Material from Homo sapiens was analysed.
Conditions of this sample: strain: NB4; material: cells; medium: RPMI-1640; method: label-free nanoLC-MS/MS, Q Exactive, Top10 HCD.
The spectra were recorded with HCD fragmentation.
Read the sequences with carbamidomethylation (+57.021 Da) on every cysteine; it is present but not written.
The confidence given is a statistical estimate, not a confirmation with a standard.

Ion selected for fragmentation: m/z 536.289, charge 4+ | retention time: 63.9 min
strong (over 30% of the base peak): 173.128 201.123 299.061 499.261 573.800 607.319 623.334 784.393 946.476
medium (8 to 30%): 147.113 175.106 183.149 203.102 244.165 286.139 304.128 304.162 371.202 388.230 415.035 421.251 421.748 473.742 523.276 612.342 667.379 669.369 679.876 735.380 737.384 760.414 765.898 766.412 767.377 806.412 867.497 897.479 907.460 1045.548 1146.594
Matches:
1) RDVQIGDIVTVGECRPLSK (99%)
Formula: C90H156N28O30S
Calculated mass: 2141.1263 Da
Bonds covered: 11 of 18
Protein match: Small ribosomal subunit protein uS17 (RPS11, P62280)
Protein positions: 118-136
Neutral mass: 2141.127 Da
What each peak is:
- y1+, 147.113
- int. VT-CO, 173.128
- int. VT, 201.123
- int. IGD, 286.139
- b3+, 371.202
- y8++, 473.742
- b4+, 499.261
- y9++, 523.276
- y10++, 573.800
- b5+, 612.342
- y11++, 623.334
- b6+, 669.369
- y12++, 679.876
- y13++, 737.384
- y6+, 760.414
- y14++, 765.898
- b7+, 784.393
- b8+, 897.479
- y8+, 946.476
- y9+, 1045.548
- y10+, 1146.594